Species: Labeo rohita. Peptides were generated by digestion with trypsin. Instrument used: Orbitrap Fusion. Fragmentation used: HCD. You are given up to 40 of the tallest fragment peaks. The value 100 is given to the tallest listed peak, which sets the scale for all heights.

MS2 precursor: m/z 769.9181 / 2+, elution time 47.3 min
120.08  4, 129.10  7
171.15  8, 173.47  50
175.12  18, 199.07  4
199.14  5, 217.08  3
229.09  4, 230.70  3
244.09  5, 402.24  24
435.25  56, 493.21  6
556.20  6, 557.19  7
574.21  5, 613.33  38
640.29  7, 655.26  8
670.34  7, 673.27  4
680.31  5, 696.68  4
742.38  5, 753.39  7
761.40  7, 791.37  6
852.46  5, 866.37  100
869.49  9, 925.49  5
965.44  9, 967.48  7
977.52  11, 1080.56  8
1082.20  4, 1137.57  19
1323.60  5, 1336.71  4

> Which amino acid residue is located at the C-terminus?
R (arginine).

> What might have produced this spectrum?
VVDQLDVRPDQVR [confident]

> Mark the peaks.
171.15 is a2; 175.12 is y1; 199.14 is b2; 244.09 is internal DQ; 402.24 is y3; 435.25 is y7++; 613.33 is y10++; 670.34 is b6; 753.39 is y6-NH3; 761.40 is precursor-NH3++; 852.46 is y7-NH3; 869.49 is y7; 925.49 is b8; 967.48 is y8-NH3; 1080.56 is y9-NH3; 1137.57 is b10

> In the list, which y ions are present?
y1, y3, y7 and y10.